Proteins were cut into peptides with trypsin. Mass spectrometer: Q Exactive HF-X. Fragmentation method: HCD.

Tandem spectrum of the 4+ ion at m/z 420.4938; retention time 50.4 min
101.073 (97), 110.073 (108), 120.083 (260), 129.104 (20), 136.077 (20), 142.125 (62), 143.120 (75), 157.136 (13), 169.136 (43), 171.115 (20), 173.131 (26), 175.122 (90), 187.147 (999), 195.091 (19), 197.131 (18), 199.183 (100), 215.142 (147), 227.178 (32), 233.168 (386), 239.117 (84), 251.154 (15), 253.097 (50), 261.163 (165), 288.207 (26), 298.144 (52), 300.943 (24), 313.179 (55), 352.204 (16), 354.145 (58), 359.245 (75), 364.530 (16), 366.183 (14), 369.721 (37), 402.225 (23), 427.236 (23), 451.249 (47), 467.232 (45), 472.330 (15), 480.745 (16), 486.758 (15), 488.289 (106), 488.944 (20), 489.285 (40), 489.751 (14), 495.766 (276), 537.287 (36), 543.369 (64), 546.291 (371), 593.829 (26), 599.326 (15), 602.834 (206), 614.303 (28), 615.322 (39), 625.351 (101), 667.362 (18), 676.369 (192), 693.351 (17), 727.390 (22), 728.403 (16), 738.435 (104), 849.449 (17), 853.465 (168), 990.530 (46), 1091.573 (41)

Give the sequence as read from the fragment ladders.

Charge 4+ and m/z 420.4938 put the neutral mass of the precursor at 1677.946 Da.

y ions in order from the C-terminus, measured from water plus a proton (19.018):
y1 175.122: +156.104 = R
y2 288.207: +113.085 = L/I
y3 359.245: +71.038 = A
y4 488.289: +129.044 = E
y5 625.351: +137.062 = H
y6 738.435: +113.084 = L/I
y7 853.465: +115.030 = D
y8 990.530: +137.065 = H
y9 1091.573: +101.043 = T
What is left from the last y ion to MH+: 587.38 = a stretch of undetermined residues

So far the sequence reads (587.38 Da)THDLHEALR, with masses in place of the unread parts. L is written for L/I.

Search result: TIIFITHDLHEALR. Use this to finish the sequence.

TIIFI weighs 587.368, for the gap of 587.38.
The peptide's calculated mass is 1677.920 Da.

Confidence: confident, 99%
Fragment annotation: 110.073: imm(H), 120.083: imm(F), 175.122: y1, 187.147: a2, 197.131: b2-H2O, 199.183: int. II-CO, 215.142: b2, 227.178: int. II, 233.168: int. IF-CO, 239.117: int. TH, 251.154: int. LH, 253.097: int. HD, 261.163: int. IF, 288.207: y2, 313.179: y5++, 352.204: int. ITH, 354.145: int. THD, 359.245: y3, 364.530: y9+++, 366.183: int. HDL, 369.721: y6++, 402.225: y10+++, 427.236: y7++, 451.249: y11+++, 467.232: int. ITHD, 486.758: y8-H2O++, 488.289: y4, 488.944: y12+++, 495.766: y8++, 537.287: y9-H2O++, 546.291: y9++, 593.829: y10-H2O++, 602.834: y10++, 625.351: y5, 667.362: y11-H2O++, 676.369: y11++, 738.435: y6, 853.465: y7, 990.530: y8, 1091.573: y9